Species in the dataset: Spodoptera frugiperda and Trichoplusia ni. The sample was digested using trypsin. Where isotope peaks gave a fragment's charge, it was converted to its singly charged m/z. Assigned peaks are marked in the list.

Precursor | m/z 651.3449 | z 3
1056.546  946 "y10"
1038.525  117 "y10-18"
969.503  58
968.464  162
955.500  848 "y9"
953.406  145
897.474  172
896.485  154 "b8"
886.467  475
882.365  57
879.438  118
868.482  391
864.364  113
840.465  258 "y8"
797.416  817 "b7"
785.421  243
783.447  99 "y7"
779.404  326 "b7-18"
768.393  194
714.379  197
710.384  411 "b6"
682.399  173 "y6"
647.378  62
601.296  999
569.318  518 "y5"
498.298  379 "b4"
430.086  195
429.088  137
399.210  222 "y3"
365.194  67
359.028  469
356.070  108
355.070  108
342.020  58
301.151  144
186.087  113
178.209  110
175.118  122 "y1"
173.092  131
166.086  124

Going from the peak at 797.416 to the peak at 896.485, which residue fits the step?
Spacing 99.069 -> valine (V), residue mass 99.068.

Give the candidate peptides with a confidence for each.
DRLLPDSVTN[Deamidated]GTIAVHSR - 99%

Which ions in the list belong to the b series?
b4, b6, b7 and b8.

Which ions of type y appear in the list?
y1, y3, y5, y6, y7, y8, y9 and y10.

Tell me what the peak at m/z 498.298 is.
At m/z 498.298: b4, corresponding to the first 4 residues (DRLL), charge 1+.